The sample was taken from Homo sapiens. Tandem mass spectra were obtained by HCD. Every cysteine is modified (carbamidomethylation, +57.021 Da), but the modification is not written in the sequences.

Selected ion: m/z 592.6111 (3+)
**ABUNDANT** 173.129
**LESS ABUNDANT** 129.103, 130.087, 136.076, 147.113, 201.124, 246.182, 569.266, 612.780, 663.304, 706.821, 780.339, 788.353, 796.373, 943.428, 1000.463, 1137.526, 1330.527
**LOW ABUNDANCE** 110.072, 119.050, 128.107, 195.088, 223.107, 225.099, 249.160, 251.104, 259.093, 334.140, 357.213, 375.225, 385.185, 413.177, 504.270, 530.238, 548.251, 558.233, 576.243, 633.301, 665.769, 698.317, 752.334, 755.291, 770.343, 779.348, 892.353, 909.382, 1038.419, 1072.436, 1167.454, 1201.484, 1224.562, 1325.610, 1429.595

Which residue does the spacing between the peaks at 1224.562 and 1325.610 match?
The two peaks differ by 101.048; this matches threonine (T), residue mass 101.048.

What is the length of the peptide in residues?
It has 15 residues.

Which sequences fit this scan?
- SLYSTSHGFYEEEVK (prob. 0.99)

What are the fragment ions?
110.072 imm H, 129.103 y1-H2O+, 130.087 y1-NH3+, 136.076 imm Y, 147.113 y1+, 173.129 a2+, 195.088 internal-HG, 201.124 b2+, 223.107 internal-YS-CO, 225.099 internal-SH, 246.182 y2+, 251.104 internal-YS, 259.093 internal-EE, 357.213 y3-H2O+, 375.225 y3+, 413.177 internal-STSH, 504.270 y4+, 569.266 y9++, 612.780 y10++, 663.304 y11++, 706.821 y12++, 779.348 y6-NH3+, 788.353 y13++, 796.373 y6+, 1000.463 y8+, 1137.526 y9+, 1224.562 y10+, 1325.610 y11+